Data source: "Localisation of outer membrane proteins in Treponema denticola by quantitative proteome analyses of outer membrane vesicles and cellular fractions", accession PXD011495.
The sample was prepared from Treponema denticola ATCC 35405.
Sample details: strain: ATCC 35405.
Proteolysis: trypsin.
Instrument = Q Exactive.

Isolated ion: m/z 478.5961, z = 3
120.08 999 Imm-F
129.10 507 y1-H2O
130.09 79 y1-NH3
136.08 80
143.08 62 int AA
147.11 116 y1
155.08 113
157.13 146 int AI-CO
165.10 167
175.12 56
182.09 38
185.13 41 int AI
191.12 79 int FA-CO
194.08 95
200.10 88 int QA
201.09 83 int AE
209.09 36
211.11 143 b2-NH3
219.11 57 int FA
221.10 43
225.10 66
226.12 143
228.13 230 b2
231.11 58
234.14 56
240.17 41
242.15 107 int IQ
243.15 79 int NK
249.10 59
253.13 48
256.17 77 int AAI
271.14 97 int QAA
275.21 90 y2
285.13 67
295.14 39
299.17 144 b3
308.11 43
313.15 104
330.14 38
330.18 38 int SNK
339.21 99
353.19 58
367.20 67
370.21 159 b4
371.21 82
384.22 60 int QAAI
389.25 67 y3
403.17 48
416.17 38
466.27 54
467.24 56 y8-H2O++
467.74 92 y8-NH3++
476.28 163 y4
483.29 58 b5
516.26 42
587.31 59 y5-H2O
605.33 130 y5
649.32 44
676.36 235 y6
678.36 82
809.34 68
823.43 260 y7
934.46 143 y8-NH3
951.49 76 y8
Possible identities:
- VQAAIQFAESNKK (99%)
Mods: none
Theoretical neutral mass: 1432.7674 Da
Precursor mass error: -0.7 ppm
Explained intensity: 70%
Source protein: Carbamate kinase (arcC, Q73JT3)
Position in protein: 273-285
Taxon: Treponema denticola
Neutral mass: 1432.766 Da
Order not fixed by the main ion series: V1-Q2